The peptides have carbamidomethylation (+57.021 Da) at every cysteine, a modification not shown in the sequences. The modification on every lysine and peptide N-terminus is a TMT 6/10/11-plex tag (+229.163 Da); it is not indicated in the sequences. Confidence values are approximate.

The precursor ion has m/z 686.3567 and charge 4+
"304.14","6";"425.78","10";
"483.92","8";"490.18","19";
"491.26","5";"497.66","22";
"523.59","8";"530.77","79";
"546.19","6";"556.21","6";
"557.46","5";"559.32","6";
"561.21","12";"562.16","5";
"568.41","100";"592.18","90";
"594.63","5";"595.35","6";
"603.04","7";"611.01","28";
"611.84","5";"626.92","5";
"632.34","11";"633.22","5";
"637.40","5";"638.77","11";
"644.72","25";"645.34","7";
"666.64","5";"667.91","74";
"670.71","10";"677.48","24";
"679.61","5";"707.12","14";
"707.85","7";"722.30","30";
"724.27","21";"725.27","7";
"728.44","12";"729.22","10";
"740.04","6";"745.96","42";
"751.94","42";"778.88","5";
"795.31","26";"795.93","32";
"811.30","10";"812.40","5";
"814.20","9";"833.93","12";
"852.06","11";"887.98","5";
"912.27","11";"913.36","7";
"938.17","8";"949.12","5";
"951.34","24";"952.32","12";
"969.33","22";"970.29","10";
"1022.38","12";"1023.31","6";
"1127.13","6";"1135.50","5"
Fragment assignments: {"304.14": "y2", "490.18": "y3", "491.26": "y3 M+1", "561.21": "y4", "562.16": "y4 M+1", "626.92": "y11 2+", "724.27": "y5", "725.27": "y5 M+1", "740.04": "y13 2+", "745.96": "b11 2+", "795.31": "b12 2+", "811.30": "y6", "812.40": "y6 M+1", "852.06": "b13 2+", "912.27": "y7", "913.36": "y7 M+1", "951.34": "y8-H2O", "969.33": "y8", "970.29": "y8 M+1", "1022.38": "y18 2+ or y9-H2O", "1127.13": "b19 2+", "1135.50": "y10-H2O"}
Best candidate: RLSLAPDDS[Phospho]LLVLAGTSYAWER [55%] or RLS[Phospho]LAPDDSLLVLAGTSYAWER [40%]
Protein match: 3-hydroxyanthranilate 3,4-dioxygenase (HAAO, P46952)
Position in protein: 245-266
Organism: Homo sapiens
Neutral mass: 2741.398 Da

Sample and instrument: The sample was sourced from Homo sapiens. Experimental condition: material: liver biopsy; clinical group: chronic hepatitis C virus infection; treatment: before and after direct-acting antiviral therapy mixed in TMT plex. Measured on Orbitrap Fusion. Expect fragment mass errors of up to 0.5 m/z.